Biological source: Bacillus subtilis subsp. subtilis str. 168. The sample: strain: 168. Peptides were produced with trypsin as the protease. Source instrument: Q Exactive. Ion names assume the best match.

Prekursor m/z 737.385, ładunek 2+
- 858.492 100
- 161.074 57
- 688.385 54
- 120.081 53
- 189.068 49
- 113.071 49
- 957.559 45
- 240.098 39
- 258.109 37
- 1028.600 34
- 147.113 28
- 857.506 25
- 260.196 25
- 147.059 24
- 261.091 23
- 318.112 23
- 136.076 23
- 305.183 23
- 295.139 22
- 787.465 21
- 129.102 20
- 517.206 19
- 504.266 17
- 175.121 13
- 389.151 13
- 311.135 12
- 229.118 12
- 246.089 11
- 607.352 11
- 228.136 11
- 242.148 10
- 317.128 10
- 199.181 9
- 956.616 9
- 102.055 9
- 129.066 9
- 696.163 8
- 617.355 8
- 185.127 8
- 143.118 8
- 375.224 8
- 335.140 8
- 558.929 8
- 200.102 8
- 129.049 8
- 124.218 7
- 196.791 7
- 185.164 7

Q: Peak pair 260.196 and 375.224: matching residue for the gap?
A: The separation is 115.028, consistent with asparagine (N) with deamidation at residue mass 115.027.

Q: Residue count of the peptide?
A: It has 14 residues.

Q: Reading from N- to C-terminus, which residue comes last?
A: That is lysine (K).

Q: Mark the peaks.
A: 147.113 y1 | 260.196 y2 | 375.224 y3 | 504.266 y4 | 617.355 y5 | 688.385 y6 | 858.492 y8 | 957.559 y9 | 1028.600 y10 | 189.068 b2 | 318.112 b3 | 517.206 b5 | 129.102 y1-H2O | 161.074 a2 | 185.127 int AI | 200.102 int QA | 229.118 int N[+0.9840]L | 240.098 int EQ-H2O | 242.148 int AVA | 258.109 int EQ | 261.091 int ME | 389.151 int MEQ | 102.055 immonium E

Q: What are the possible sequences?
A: {"GMEQAVAVAIEN[+0.9840]LK": 0.99}

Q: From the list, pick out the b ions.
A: b2, b3 and b5.